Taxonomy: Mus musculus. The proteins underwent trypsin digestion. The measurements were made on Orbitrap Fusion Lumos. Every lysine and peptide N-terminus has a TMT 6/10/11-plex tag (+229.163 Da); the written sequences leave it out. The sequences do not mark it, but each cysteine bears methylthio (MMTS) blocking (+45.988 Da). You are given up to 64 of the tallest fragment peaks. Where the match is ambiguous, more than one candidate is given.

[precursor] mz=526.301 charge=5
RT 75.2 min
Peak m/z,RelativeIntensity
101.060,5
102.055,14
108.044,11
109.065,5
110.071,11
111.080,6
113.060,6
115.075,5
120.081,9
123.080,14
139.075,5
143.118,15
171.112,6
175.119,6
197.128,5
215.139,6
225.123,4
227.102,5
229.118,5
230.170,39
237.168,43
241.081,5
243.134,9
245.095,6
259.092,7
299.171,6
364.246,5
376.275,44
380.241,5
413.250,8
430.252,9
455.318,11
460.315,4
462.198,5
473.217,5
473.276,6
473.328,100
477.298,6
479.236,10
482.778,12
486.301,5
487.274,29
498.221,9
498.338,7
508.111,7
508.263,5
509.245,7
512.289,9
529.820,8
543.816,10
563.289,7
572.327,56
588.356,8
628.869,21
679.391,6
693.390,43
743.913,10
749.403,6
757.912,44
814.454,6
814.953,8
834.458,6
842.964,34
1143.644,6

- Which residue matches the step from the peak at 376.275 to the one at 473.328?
  Taking the difference yields 97.053, in agreement with proline (P), residue mass 97.053.

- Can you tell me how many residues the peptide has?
  19 residues.

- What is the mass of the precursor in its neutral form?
  A neutral mass of 2626.469 Da follows from (m/z − 1.00728) × 5.

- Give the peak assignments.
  [(376.275, "y1 +K"), (473.328, "y2 +P"), (237.168, "y2^2+"), (588.356, "y3 +D"), (430.252, "b5^2+"), (487.274, "b6^2+ +N"), (543.816, "b7^2+ +L"), (1143.644, "b8 +G"), (572.327, "b8^2+"), (628.869, "b9^2+ +L"), (693.390, "b10^2+ +E"), (757.912, "b11^2+ +E"), (814.454, "b12^2+ +L"), (842.964, "b13^2+ +G"), (455.318, "y2-H2O"), (749.403, "b11-NH3^2+"), (834.458, "b13-NH3^2+"), (143.118, "int. LG-CO"), (171.112, "int. LG"), (215.139, "int. LE-CO"), (225.123, "int. LE-H2O"), (229.118, "int. LD"), (241.081, "int. EE-H2O"), (243.134, "int. LE"), (259.092, "int. EE"), (102.055, "imm. E"), (120.081, "imm. F"), (230.170, "whole tag"), (814.953, "b12^2+ M+1")]

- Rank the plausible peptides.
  {"RPFTQNLGLEELGIELDPK": "very high"}

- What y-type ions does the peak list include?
  y1, y2 and y3.

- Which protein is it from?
  Dihydrolipoyl dehydrogenase, mitochondrial (Dld, O08749), residues 316 to 334.

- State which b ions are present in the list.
  b5, b6, b7, b8, b9, b10, b11, b12 and b13.